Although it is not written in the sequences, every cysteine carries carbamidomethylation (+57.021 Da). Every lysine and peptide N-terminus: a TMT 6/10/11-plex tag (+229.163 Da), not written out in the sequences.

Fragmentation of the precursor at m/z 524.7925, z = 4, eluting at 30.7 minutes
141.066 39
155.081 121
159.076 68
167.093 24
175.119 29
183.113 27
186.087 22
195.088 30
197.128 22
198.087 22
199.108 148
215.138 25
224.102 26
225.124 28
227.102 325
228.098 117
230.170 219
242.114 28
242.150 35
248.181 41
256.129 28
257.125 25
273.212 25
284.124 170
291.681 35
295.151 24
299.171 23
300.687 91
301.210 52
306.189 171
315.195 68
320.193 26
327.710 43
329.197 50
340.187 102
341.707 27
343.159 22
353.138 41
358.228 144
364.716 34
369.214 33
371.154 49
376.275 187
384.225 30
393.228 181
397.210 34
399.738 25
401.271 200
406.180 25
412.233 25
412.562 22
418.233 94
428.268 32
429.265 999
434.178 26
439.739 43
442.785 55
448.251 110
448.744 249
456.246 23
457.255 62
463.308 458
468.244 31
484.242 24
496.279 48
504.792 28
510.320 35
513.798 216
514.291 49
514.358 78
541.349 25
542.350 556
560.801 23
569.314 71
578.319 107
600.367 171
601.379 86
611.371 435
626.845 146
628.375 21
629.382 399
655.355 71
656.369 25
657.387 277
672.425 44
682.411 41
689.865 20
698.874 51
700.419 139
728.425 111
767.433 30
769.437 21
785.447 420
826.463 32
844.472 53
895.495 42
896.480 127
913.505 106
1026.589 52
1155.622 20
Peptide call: AGAISASGPELQGAGHSK
Confidence in the match: 99%
Runners-up: nothing close
Chemical formula: C84[13C]8H152N24[15N]2O29
Theoretical neutral mass: 2095.1428 Da
Explained intensity: 86%
Stretches of unproven order: none
Peak assignments:
b3 429.265
b4 542.350
y2 463.308
b5-H2O 611.371
y6 785.447
b5 629.382
int(PE) 227.102
y4 657.387
y7-NH3²⁺ 448.744
intact tag 230.170
y8²⁺ 513.798
a3 401.271
y1 376.275
y6²⁺ 393.228
y3 600.367
int(GPE) 284.124
int(PE-CO) 199.108
y10²⁺ 626.845
b2 358.228
b6 700.419
y7-NH3 896.480
int(GP) 155.081
y5 728.425
y7-H2O²⁺ 448.251
y9²⁺ 578.319
y7 913.505
int(PEL) 340.187
y10³⁺ 418.233
y3²⁺ 300.687
a4 514.358
y11²⁺ 655.355
y9-H2O²⁺ 569.314
int(SA) 159.076
y7²⁺ 457.255
b8 844.472
y8 1026.589
b1 301.210
y12²⁺ 698.874
y4²⁺ 329.197
int(SGPE) 371.154
a6 672.425
y7-H2O 895.495
b6-H2O 682.411
int(SA-H2O) 141.066
int(LQ) 242.150
y3-H2O²⁺ 291.681
y5²⁺ 364.716
int(GPEL) 397.210
b8-H2O 826.463
int(PELQ) 468.244
y6-H2O 767.433
y6-H2O²⁺ 384.225
int(GH) 195.088
y8-H2O²⁺ 504.792
int(SGP) 242.114
y4-H2O²⁺ 320.193
int(SGP-H2O) 224.102
int(QGA) 257.125
a1 273.212
int(GH-CO) 167.093
int(LQG) 299.171
int(QG) 186.087
b7-H2O 769.437
y12-H2O²⁺ 689.865
y9 1155.622

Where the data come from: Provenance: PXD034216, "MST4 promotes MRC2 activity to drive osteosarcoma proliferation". Sample: Homo sapiens. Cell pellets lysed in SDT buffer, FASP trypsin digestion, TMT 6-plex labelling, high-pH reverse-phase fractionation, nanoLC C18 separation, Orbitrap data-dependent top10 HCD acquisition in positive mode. Experimental condition: strain: SaOS-2; material: osteosarcoma cells; tmt mix: MST4 overexpression and empty vector control, three replicates each. The proteins had been digested by trypsin. Recorded with HCD fragmentation (instrument: Orbitrap Fusion).